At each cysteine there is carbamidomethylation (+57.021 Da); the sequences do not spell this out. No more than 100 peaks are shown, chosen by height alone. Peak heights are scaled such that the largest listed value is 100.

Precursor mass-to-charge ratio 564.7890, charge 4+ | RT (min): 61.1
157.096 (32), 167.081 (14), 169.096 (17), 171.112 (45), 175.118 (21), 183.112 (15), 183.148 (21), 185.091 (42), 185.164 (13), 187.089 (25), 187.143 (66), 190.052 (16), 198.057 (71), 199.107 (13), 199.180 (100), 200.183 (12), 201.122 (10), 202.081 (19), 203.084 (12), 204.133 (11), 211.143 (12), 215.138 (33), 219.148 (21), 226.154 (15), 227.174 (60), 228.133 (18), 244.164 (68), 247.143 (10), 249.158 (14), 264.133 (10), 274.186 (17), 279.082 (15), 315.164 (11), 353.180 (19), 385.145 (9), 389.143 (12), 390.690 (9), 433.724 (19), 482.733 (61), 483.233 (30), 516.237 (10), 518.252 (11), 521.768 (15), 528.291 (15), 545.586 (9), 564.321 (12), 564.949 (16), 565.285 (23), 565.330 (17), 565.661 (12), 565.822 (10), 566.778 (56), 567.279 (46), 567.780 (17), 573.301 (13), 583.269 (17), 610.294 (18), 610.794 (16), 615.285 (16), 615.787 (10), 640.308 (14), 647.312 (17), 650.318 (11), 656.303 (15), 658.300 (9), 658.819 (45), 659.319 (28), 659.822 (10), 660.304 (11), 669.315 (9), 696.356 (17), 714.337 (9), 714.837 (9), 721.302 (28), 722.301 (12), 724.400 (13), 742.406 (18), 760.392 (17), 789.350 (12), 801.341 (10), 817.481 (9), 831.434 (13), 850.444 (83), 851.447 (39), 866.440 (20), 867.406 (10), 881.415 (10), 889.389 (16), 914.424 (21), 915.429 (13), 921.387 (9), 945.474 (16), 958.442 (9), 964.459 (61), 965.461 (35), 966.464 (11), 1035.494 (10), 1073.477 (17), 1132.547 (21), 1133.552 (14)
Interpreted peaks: 244.164 [y2 +PK]; 528.291 [y4 +FH]; 390.690 [y6^2+ +HD]; 867.406 [y7 +S]; 964.459 [y8 +P]; 482.733 [y8^2+]; 1035.494 [y9 +A]; 518.252 [y9^2+]; 1132.547 [y10 +P]; 566.778 [y10^2+]; 610.294 [y11^2+ +S]; 658.819 [y12^2+ +P]; 227.174 [b2 +II]; 742.406 [b7]; 226.154 [y2-18]; 724.400 [b7-18]; 199.180 [a2]; 315.164 [int INS]; 353.180 [int PSPA]; 721.302 [int PSHDFH]; 200.183 [a2 iso1]; 483.233 [y8^2+ iso1]; 567.279 [y10^2+ iso1]; 567.780 [y10^2+ iso2]; 610.794 [y11^2+ iso1]; 659.319 [y12^2+ iso1]; 659.822 [y12^2+ iso2]; 722.301 [int PSHDFH iso1]; 965.461 [y8 iso1]; 966.464 [y8 iso2]; 1133.552 [y10 iso1]
Putative peptide: IIINSSNPTPSPAPSHDFHPK
Assignment confidence: secure
Modifications: none; Precursor mass error: -2.9 ppm; Source protein: Ubiquitin carboxyl-terminal hydrolase 24 (usp24, A0A671UTA1); Protein positions: 1609-1629; Neutral mass: 2255.127 Da; Order not fixed by the main ion series: I3-N7, P8-T9, H16-D17, F18-H19, P20-K21

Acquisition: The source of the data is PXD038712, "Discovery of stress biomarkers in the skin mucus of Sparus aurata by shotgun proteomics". Taxonomy: Sparus aurata. Sample conditions: material: skin mucus; treatment: hypoxia. Protease: trypsin. Tandem mass spectra were obtained on Q Exactive.